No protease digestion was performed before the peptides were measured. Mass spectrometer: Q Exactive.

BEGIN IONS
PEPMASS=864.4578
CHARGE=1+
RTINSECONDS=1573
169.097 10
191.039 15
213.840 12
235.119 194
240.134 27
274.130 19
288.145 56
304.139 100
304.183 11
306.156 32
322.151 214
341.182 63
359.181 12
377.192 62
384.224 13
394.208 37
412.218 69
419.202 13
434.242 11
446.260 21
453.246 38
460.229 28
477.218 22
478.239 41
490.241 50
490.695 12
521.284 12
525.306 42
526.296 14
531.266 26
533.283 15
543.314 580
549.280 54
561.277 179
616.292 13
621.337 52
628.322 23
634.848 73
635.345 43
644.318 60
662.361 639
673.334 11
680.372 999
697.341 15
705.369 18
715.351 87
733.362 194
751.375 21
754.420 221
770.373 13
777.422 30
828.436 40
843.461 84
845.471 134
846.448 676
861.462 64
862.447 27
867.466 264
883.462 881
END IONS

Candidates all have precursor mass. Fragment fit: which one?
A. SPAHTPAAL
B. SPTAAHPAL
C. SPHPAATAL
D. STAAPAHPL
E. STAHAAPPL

C
Matching b and y ions: 3 for A, 3 for B, 10 for C, 2 for D and 2 for E.

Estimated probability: 99%
Fragment ions: 169.097 int PA, 235.119 int PH, 240.134 int PAA, 304.183 y3, 306.156 int HPA, 322.151 b3, 341.182 int PAAT, 377.192 int HPAA, 412.218 int PAATA, 419.202 b4, 446.260 y5, 490.241 b5, 525.306 y6-H2O, 533.283 a6, 543.314 y6, 561.277 b6, 644.318 b7-H2O, 662.361 y7-H2O, 680.372 y7, 705.369 a8, 715.351 b8-H2O, 733.362 b8, 777.422 y8, 846.448 prec-H2O